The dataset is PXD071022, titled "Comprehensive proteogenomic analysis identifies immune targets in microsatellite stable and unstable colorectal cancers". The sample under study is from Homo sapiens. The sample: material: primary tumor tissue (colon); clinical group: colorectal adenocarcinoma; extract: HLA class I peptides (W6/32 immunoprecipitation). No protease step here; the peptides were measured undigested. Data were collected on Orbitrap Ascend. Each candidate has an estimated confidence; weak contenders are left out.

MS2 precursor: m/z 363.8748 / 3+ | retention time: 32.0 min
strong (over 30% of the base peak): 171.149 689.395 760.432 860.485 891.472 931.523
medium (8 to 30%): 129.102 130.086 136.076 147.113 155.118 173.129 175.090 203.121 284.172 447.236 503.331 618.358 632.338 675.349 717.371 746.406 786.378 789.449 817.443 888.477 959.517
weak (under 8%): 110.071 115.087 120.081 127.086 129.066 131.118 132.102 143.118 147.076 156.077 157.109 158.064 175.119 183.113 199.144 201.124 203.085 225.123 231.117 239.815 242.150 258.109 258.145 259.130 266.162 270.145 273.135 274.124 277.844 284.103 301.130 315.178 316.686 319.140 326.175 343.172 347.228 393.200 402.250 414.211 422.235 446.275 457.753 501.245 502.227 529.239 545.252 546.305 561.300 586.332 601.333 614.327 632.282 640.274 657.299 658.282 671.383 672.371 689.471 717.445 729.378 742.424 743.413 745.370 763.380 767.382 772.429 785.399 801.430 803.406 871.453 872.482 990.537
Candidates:
1. VVMAADRSLK: 0.99
Elemental formula: C46H84N14O14S; Precursor error: +1.2 ppm; Matched intensity: 39%; Bonds covered: 8 of 9; Order taken from the database: S8-L9
Marked peaks: 147.11 (y1); 347.23 (y3); 503.33 (y4); 618.36 (y5); 689.40 (y6); 760.43 (y7); 891.47 (y8); 990.54 (y9); 199.14 (b2); 129.10 (y1-H2O); 130.09 (y1-NH3); 601.33 (y5-NH3); 671.38 (y6-H2O); 672.37 (y6-NH3); 742.42 (y7-H2O); 743.41 (y7-NH3); 171.15 (a2); 258.11 (internal AAD); 274.12 (internal MAA); 343.17 (internal ADR); 414.21 (internal AADR)
Likely interfering peptide: SSLQEVYHK [z=3] - 284.17 (y2); 447.24 (y3); 546.31 (y4); 675.35 (y5); 803.41 (y6)